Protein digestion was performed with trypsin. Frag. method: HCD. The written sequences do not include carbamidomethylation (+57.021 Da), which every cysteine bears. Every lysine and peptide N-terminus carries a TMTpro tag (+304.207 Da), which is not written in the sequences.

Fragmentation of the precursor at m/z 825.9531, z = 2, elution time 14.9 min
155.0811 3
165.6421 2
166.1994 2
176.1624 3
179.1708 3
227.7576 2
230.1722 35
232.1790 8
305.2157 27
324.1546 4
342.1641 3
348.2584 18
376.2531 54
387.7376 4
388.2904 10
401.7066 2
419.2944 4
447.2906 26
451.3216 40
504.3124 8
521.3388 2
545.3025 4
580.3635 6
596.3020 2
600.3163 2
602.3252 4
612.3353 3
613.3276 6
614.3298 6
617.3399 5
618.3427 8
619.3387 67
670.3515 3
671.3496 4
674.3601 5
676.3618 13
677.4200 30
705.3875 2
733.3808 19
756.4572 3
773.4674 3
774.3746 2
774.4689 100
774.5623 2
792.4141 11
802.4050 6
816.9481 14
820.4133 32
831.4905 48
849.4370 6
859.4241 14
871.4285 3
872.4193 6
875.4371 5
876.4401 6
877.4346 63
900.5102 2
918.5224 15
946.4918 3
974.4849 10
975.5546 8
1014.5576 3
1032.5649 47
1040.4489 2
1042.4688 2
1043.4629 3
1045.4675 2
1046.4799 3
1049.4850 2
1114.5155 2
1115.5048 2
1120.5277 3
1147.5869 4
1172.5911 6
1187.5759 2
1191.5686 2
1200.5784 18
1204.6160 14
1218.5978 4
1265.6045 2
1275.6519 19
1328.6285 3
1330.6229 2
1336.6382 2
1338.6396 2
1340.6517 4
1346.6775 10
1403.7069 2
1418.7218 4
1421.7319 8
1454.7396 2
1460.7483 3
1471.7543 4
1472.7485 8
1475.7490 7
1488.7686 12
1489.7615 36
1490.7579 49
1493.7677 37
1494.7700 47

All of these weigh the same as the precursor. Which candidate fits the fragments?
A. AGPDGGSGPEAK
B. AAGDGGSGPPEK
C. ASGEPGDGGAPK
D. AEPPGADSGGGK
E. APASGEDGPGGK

Chosen: B (AAGDGGSGPPEK). Matched b and y ions stand at 4 for A, 20 for B, 4 for C, 4 for D and 4 for E.

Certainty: almost certain
Identified fragments:
y4 774.4689
b4 619.3387
b8 877.4346
b1 376.2531
y5 831.4905
y8 1032.5649
y1 451.3216
b7 820.4133
y3 677.4200
tag ion 305.2157
b2 447.2906
y11 1275.6519
b6 733.3808
b11 1200.5784
a1 348.2584
y6 918.5224
b8-H2O 859.4241
precursor-H2O++ 816.9481
y10 1204.6160
b5 676.3618
a7 792.4141
b9 974.4849
b3 504.3124
y2 580.3635
b7-H2O 802.4050
a8 849.4370
a11 1172.5911
internal PPE 324.1546
y9 1147.5869
a2 419.2944
internal GP 155.0811
a9 946.4918
y4-H2O 756.4572
y8-H2O 1014.5576
a6 705.3875
y6-H2O 900.5102